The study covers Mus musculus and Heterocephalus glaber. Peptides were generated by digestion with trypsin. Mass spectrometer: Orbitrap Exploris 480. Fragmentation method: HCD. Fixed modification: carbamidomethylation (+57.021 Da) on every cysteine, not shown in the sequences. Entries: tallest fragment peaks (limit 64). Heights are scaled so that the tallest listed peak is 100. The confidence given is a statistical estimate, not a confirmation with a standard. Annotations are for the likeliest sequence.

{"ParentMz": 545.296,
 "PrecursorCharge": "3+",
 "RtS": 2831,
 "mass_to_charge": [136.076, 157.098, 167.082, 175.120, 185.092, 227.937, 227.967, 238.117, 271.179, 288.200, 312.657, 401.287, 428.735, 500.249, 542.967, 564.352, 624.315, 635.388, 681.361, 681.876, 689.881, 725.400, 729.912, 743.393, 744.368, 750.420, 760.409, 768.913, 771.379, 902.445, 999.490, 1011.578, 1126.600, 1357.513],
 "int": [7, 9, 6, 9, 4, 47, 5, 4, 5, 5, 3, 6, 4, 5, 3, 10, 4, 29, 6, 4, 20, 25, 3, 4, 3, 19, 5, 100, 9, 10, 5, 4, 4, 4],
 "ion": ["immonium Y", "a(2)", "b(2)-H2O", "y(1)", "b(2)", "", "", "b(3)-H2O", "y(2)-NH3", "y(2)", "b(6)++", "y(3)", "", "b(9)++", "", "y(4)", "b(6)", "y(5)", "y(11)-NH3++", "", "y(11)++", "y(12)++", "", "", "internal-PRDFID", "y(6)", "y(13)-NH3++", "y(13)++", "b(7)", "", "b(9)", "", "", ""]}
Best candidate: PSAPRDFIDAYLLR (0.99)
Modifications: none; Molecular formula: C75H116N20O21; Explained intensity: 77%; Cleavages seen: 11 of 13; Order not fixed by the main ion series: P4-D6